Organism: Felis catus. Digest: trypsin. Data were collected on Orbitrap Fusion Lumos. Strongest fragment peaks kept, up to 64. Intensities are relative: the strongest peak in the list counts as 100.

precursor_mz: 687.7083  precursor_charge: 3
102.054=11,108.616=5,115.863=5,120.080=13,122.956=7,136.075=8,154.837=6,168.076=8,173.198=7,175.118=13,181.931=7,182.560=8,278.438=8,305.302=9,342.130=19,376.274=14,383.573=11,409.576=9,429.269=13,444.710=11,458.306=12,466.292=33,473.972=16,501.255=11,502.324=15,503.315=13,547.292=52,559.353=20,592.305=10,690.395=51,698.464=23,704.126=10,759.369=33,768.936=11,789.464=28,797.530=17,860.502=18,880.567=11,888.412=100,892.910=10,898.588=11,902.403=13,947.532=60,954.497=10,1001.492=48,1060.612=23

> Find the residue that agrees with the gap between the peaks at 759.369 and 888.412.
Taking the difference yields 129.043, in agreement with glutamate (E), residue mass 129.043.

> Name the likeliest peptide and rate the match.
(tmt)-DTTPDELLSAVMTAVLR (confidence 99%)

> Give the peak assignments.
  888.412 b6
  947.532 y9
  547.292 b3
  690.395 y6
  1001.492 b7
  759.369 b5
  789.464 y7
  1060.612 y10
  559.353 y5
  342.130 internal PDE
  860.502 y8
  175.118 y1
  458.306 y4
  102.054 imm(E)

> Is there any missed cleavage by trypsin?
No.

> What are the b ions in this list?
b3, b5, b6 and b7.